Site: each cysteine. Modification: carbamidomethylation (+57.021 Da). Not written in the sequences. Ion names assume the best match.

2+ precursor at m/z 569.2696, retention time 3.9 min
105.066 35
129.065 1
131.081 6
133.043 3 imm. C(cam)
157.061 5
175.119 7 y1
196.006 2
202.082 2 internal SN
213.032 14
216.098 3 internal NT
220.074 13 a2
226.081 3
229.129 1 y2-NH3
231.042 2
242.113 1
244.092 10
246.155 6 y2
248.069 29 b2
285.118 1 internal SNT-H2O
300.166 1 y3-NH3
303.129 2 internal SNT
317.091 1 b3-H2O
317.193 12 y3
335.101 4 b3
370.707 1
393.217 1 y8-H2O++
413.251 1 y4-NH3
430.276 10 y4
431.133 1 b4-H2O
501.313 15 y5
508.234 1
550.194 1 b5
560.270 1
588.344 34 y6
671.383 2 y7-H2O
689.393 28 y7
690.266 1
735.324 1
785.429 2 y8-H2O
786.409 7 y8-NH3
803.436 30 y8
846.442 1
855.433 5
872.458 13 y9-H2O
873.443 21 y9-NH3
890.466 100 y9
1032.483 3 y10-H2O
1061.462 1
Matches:
1. SCSNTSALAAR, confident
Calculated mass: 1136.5244 Da; Intensity explained: 79%; Bonds covered: 9 of 10; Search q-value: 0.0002

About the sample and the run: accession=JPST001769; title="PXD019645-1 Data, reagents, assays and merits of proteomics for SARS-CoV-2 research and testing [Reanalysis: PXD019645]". The proteins underwent trypsin digestion. Mass spectrometer: Orbitrap Fusion Lumos.